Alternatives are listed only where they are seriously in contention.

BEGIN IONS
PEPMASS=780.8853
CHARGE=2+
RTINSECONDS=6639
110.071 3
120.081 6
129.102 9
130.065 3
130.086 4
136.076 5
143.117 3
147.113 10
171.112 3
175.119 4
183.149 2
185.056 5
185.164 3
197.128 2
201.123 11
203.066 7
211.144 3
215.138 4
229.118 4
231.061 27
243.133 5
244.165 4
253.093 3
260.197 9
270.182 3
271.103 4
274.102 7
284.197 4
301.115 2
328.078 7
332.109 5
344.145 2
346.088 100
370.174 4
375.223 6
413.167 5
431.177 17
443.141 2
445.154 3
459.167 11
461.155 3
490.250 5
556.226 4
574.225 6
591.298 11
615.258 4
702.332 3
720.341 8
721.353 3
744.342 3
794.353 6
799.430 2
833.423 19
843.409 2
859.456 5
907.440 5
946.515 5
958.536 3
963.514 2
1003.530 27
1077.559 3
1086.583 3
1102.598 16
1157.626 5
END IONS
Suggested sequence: DDDIVGILETDDIK
Confidence: probable
Modifications: none; Elemental formula: C66H109N15O28; Monoisotopic mass: 1559.7566 Da; Precursor error: -0.4 ppm; Intensity explained: 73%; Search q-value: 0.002
Peak labels: 147.113 is y1, 260.197 is y2, 375.223 is y3, 490.250 is y4, 591.298 is y5, 720.341 is y6, 833.423 is y7, 946.515 is y8, 1003.530 is y9, 1102.598 is y10, 231.061 is b2, 346.088 is b3, 459.167 is b4, 615.258 is b6, 129.102 is y1-H2O, 130.086 is y1-NH3, 702.332 is y6-H2O, 328.078 is b3-H2O, 203.066 is a2, 431.177 is a4, 143.117 is int. GI-CO, 171.112 is int. GI, 201.123 is int. DI-CO, 215.138 is int. LE-CO, 229.118 is int. DI, 243.133 is int. LE, 270.182 is int. IVG, 284.197 is int. GIL, 332.109 is int. TDD, 344.145 is int. DDI

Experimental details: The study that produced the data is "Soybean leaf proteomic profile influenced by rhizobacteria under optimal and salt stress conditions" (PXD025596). Organism: Glycine max. Soybean seeds were inoculated with the rhizobacteria Rhizobium sp. SL42, Hydrogenophaga sp. SL48, or both, with or without Bradyrhizobium japonicum, and grown under optimal or 150 mM NaCl conditions. Leaf proteomes were compared between inoculated and control plants to study growth promotion and salt stress responses. Sample details: material: leaf; setting: growth chamber, vermiculite; time: 28 days after planting. Protease: trypsin. Tandem mass spectra were obtained on Q Exactive HF.